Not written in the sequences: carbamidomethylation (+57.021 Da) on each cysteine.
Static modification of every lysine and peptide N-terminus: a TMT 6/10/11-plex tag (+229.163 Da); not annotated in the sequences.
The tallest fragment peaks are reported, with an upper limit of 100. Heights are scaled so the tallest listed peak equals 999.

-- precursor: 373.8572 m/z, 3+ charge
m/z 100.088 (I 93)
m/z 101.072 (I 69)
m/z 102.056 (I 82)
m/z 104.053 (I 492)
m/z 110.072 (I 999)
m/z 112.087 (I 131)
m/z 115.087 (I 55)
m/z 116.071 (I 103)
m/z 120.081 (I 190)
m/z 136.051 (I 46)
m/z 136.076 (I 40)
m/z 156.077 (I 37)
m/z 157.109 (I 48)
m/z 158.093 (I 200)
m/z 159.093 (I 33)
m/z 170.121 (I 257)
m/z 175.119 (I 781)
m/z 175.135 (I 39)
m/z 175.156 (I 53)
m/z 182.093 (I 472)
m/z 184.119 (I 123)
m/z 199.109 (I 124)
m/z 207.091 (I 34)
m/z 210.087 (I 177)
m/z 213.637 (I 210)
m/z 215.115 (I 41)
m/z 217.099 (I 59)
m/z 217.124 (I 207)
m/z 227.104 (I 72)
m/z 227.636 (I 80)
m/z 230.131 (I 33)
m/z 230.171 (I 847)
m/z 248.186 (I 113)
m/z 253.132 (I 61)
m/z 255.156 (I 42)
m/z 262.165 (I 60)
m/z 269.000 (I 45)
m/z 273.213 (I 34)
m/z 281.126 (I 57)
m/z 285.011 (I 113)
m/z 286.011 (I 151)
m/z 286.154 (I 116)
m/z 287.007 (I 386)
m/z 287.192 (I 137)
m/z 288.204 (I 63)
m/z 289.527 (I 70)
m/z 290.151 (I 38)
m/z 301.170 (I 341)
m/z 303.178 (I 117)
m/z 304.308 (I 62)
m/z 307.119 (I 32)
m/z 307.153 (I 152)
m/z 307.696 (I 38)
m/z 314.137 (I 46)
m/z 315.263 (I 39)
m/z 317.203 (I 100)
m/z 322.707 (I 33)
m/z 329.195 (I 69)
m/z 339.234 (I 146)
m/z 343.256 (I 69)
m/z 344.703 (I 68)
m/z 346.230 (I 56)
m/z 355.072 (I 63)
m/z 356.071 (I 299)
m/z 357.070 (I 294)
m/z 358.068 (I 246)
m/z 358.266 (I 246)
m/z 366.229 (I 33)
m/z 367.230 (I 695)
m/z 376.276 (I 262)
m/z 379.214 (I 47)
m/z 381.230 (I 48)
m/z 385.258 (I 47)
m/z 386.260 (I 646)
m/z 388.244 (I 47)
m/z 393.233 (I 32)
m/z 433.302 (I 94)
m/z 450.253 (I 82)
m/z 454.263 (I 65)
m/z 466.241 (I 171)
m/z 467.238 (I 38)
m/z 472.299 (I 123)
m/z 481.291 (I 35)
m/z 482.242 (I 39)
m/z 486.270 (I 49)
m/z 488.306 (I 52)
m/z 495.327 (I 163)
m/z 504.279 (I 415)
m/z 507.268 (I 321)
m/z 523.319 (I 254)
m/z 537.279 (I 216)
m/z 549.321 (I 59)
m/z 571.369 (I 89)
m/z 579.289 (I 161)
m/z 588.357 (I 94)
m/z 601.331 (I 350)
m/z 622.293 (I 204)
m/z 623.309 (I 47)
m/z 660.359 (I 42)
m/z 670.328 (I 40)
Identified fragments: {"imm(Q)": 101.072, "imm(M)": 104.053, "imm(H)": 110.072, "imm(R-17)": 112.087, "imm(F)": 120.081, "y1-18": 157.109, "y1-17": 158.093, "y1": 175.119, "b1^2+": 184.119, "intact tag": 230.171, "y2-17": 286.154, "y2": 303.178, "b3^2+": 307.153, "a1": 339.234, "b1": 367.230, "y3": 450.253, "y4": 507.268, "y5": 622.293}
Interpretation: HMDGFQR
Estimated confidence: 0.99
Theoretical neutral mass: 1118.5494 Da
Error: +0.3 ppm
Explained intensity: 37%
Backbone bonds with an ion: 6 of 6
Taxon: Rattus norvegicus
Stretches of unproven order: none

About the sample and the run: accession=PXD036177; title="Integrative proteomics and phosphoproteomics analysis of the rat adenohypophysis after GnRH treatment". The analysed material came from Rattus norvegicus. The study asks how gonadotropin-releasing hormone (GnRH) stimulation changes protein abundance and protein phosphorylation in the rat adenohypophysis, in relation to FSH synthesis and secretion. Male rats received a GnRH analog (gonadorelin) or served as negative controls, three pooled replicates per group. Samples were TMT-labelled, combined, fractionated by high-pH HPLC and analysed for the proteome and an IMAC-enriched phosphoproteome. Recorded for this sample: material: adenohypophysis; multiplexed conditions: negative control and GnRH (gonadorelin) treated. Digestion of the proteins employed trypsin. Note that the data were acquired on Q Exactive HF with HCD fragmentation.